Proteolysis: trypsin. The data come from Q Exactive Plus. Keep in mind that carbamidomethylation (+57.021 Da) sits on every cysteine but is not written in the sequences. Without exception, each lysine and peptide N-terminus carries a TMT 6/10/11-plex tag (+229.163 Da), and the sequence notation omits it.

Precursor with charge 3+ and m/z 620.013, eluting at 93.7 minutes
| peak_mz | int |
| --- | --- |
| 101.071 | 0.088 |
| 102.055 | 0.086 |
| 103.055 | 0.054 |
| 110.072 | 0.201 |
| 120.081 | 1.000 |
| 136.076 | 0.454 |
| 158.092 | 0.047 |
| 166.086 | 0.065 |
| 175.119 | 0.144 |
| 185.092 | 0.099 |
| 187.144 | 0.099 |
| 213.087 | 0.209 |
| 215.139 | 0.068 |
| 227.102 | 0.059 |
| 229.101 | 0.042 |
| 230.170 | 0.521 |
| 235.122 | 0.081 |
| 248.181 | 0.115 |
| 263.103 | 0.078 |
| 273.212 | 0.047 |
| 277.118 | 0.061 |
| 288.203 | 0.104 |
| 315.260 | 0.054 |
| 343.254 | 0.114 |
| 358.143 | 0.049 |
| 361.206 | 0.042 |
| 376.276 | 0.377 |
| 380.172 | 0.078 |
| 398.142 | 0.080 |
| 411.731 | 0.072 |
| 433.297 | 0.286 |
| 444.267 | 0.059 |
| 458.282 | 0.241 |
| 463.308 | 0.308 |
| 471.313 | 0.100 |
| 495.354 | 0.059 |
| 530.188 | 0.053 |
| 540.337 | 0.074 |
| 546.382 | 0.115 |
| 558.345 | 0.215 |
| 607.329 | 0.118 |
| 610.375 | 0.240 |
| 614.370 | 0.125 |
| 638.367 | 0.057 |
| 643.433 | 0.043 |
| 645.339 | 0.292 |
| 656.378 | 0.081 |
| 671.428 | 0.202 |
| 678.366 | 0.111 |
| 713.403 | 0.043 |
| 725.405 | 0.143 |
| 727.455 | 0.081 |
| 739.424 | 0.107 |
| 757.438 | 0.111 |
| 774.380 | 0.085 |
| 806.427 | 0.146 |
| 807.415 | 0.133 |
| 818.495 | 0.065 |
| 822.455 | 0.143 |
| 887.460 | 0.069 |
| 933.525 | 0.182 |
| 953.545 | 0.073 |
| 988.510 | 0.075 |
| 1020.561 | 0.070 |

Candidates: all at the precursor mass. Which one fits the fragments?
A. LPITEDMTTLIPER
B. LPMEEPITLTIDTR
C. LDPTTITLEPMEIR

Pick C, LDPTTITLEPMEIR. The b and y ion matches total 2 for A, 2 for B and 10 for C.

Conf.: 99%
Labelled peaks:
102.055: imm(E)
158.092: y1-NH3
175.119: y1
230.170: tag ion
288.203: y2
315.260: a1
343.254: b1
458.282: b2
638.367: b4-H2O
645.339: y5
656.378: b4
739.424: b5-H2O
757.438: b5
774.380: y6
887.460: y7
953.545: b7-H2O
988.510: y8